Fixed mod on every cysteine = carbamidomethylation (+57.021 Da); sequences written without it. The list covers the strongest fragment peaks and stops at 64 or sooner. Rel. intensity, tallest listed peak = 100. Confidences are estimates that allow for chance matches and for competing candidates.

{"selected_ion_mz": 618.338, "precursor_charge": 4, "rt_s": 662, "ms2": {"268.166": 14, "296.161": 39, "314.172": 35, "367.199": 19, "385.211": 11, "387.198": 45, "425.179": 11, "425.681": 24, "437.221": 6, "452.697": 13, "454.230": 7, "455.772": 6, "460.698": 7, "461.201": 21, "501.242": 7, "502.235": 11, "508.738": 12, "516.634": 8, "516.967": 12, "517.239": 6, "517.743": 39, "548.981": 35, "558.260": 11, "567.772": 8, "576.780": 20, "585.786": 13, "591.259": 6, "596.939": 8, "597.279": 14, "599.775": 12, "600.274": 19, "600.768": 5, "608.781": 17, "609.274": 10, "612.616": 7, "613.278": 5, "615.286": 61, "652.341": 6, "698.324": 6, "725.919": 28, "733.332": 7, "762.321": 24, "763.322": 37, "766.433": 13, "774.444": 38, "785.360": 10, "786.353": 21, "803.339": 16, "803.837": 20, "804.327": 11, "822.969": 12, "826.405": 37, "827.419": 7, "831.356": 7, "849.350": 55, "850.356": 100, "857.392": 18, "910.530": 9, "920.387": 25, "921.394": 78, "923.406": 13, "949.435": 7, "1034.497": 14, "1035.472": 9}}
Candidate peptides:
1. SSGPNKPSAPPPVESKPASKPSPVK (low, 60%)
Matched peaks: 425.18 b5-H2O, 455.77 y9 2+, 516.63 y15 3+, 516.97 y15 3+ isotope, 548.98 y16 3+, 725.92 y14 2+, 774.44 y15 2+, 822.97 y16 2+, 826.41 b9, 910.53 y9
Probable second peptide in the scan: EALASM(ox)GGNPDR [z=2] - 314.17 b3, 385.21 b4, 387.20 y3, 501.24 y4, 558.26 y5, 615.29 y6, 762.32 y7, 849.35 y8, 920.39 y9

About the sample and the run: The material is from Myxococcus xanthus DK 1622. The sample: strain: DK1622 background; material: cells. The digest was prepared with trypsin. Fragmentation was carried out by HCD, with Orbitrap Exploris 480 as the instrument.